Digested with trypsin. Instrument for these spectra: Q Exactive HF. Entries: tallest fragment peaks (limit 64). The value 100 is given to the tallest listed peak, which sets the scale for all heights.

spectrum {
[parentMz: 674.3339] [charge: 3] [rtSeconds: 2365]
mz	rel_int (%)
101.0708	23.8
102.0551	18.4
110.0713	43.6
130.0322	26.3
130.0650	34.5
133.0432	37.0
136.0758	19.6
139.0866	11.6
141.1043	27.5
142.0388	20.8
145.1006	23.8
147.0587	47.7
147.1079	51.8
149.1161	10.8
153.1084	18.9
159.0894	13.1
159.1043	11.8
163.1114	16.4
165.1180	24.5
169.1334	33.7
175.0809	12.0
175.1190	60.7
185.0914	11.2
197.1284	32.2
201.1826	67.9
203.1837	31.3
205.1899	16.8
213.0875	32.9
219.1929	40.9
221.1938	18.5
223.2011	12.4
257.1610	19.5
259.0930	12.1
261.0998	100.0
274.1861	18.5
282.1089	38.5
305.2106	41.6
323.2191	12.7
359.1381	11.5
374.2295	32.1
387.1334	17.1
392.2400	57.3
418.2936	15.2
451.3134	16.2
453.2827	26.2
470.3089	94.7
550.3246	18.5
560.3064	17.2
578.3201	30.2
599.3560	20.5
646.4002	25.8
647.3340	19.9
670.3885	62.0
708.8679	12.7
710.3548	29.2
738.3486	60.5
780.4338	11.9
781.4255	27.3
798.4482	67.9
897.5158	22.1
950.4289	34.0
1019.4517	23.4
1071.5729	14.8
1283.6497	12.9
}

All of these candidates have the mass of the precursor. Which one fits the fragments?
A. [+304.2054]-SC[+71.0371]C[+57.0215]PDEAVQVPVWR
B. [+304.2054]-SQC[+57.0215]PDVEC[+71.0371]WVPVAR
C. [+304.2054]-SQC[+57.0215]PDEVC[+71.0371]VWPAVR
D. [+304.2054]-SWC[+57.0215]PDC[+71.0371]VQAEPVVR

Answer: D
Totals of matched b and y ions: 2 for A, 2 for B, 3 for C and 13 for D.

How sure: 90%
Peak labels:
101.0708  imm(Q)
102.0551  imm(E)
133.0432  imm(C(cam))
159.0894  imm(W)
175.1190  y1
257.1610  y2-NH3
274.1861  y2
305.2106  whole tag
387.1334  int. PDC[+71.0371]
392.2400  b1
453.2827  y4-NH3
470.3089  y4
550.3246  a2
560.3064  b2-H2O
578.3201  b2
599.3560  y5
670.3885  y6
710.3548  a3
738.3486  b3
780.4338  y7-H2O
781.4255  y7-NH3
798.4482  y7
897.5158  y8
950.4289  b5
1071.5729  y9
1283.6497  y11